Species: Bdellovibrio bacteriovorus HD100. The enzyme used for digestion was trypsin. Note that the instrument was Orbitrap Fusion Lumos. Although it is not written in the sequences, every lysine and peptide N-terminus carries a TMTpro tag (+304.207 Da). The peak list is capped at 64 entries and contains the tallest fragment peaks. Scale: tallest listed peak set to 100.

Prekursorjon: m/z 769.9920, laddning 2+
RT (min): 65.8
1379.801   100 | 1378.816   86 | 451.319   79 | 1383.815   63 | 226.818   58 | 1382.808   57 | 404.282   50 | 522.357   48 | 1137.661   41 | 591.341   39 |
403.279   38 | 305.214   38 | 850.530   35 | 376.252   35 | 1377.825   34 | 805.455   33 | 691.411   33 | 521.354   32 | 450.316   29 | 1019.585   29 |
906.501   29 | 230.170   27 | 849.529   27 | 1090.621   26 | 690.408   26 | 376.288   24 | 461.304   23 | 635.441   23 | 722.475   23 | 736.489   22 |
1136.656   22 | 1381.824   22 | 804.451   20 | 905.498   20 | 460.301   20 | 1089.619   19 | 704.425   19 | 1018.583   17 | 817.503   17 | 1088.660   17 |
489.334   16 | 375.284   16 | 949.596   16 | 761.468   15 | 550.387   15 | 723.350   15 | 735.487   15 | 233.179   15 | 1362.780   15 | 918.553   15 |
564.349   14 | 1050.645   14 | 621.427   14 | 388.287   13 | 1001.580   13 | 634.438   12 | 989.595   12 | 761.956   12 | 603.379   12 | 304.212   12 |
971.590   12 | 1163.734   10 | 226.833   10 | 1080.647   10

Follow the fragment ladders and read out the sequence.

Since the precursor at m/z 769.9920 has charge 2+, its neutral mass is 1537.969 Da.

y ladder as read from the C-terminus, with water plus a proton (19.018) as the base:
y1 451.319: +432.301 = K(+304.21)
y2 550.387: +99.068 = V
y3 621.427: +71.040 = A
y4 722.475: +101.048 = T
y? 1050.645: +328.170 = a gap (residues unknown)
y? 1163.734: +113.089 = L/I
Beyond the last y ion, up to the whole peptide (MH+): 375.24 = A with the terminal +304.21

Reading the b ions from the N-terminus, with a proton (1.007) as the start:
b1 376.252: +375.245 = A with the terminal +304.21
b2 489.334: +113.082 = L/I
b3 603.379: +114.045 = N
b4 704.425: +101.046 = T
b5 817.503: +113.078 = L/I
b6 918.553: +101.050 = T
b7 989.595: +71.042 = A
b8 1088.660: +99.065 = V
From the last b ion to the whole peptide (MH+, less water): 432.31 = K(+304.21)

This spectrum was matched to AINTLTAVK, which has a computed mass of 1537.969 Da. The masses do not tell L from I, so that choice is not read from the ladders.

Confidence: 0.99
What each peak is:
451.32	y1
305.21	whole tag
376.25	b1
722.48	y4
704.43	b4
817.50	b5
1088.66	b8
489.33	b2
761.47	p-NH3^2
550.39	y2
918.55	b6
1050.65	y7
621.43	y3
989.60	b7
603.38	b3
971.59	b7-H2O
1163.73	y8
Probable co-eluting peptide: VGMVNTLAK/2 at m/z 770.97, with b2 461.30, y2 522.36, y3 635.44, b4 691.41, y4 736.49, b5 805.46, y5 850.53, b6 906.50, y6 949.60, b7 1019.59, b8 1090.62, y8 1137.66